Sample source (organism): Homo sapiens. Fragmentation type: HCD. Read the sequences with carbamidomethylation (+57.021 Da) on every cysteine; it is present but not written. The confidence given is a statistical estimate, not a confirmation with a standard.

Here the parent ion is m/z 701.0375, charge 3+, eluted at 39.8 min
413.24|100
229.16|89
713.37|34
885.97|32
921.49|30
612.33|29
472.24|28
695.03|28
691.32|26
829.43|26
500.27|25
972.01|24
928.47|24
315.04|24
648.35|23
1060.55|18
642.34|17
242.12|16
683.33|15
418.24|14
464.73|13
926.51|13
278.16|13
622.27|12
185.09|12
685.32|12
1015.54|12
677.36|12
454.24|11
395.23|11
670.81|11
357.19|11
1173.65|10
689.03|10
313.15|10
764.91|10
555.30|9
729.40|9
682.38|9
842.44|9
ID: ASTALERPSFLSQTGHGVSR
Probability: 99%
Also possible: none in contention
Monoisotopic mass: 2100.0712 Da
Share of listed intensity explained: 51%
Species: Homo sapiens
Order not shown by the fragments: P8-F10, S12-Q13, G17-R20
Labelled peaks: int(PS) = 185.09, b3-18 = 242.12, y5^2 = 278.16, b4-18 = 313.15, y7^2 = 357.19, y4 = 418.24, y9^2 = 464.73, y5 = 555.30, y6 = 612.33, y18^3 = 648.35, y19^3 = 677.36, p-18^3 = 695.03, y7 = 713.37, b7 = 729.40, y14^2 = 764.91, y15^2 = 829.43, b16^2 = 842.44, y16^2 = 885.97, y17^2 = 921.49, y9 = 928.47, y18^2 = 972.01, y19^2 = 1015.54, b10 = 1060.55, b11 = 1173.65